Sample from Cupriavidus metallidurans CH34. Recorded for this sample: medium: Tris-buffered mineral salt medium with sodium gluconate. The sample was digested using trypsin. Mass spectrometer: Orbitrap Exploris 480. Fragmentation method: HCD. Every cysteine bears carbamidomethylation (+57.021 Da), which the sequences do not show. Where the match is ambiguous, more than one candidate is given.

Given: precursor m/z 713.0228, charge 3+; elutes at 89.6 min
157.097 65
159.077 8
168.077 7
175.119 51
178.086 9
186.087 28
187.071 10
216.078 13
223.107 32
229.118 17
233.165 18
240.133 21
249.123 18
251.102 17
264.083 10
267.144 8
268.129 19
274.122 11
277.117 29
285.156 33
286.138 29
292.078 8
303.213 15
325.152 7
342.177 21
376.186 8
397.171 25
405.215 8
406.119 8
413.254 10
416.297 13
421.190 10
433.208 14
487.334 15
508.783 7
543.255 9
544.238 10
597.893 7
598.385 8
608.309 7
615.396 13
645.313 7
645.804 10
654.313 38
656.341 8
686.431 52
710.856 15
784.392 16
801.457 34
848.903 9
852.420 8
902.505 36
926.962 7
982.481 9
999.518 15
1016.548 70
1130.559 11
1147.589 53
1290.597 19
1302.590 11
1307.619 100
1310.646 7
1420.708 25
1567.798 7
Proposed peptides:
1. GVQGVEFICMNTDAQALKR: 0.99
PTMs: only the fixed ones
Formula: C90H149N27O29S2
Precursor mass error: +0.5 ppm
Explained intensity: 81%
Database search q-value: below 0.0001
Protein match: Cell division protein FtsZ (ftsZ, Q1LIN1)
Position in protein: 36-54
Measured neutral mass: 2136.047 Da
Peaks accounted for: 157.10: b2; 159.08: internal DA-CO; 175.12: y1; 186.09: internal QG; 187.07: internal DA; 229.12: internal VE; 249.12: internal EF-CO; 264.08: internal CM-CO; 267.14: b3-H2O; 268.13: b3-NH3; 274.12: internal IC; 277.12: internal EF; 285.16: b3; 286.14: internal GVE; 292.08: internal CM; 303.21: y2; 325.15: b4-NH3; 342.18: b4; 376.19: internal VEF; 406.12: internal CMN; 416.30: y3; 421.19: internal FIC; 433.21: internal GVEF; 487.33: y4; 508.78: y9²⁺; 615.40: y5; 645.31: y11-H2O²⁺; 645.80: y11-NH3²⁺; 654.31: y11²⁺; 686.43: y6; 710.86: y12²⁺; 784.39: y13²⁺; 801.46: y7; 848.90: y14²⁺; 902.51: y8; 926.96: y16²⁺; 982.48: y17-NH3²⁺; 999.52: y9-NH3; 1016.55: y9; 1130.56: y10-NH3; 1147.59: y10; 1290.60: y11-NH3; 1307.62: y11; 1420.71: y12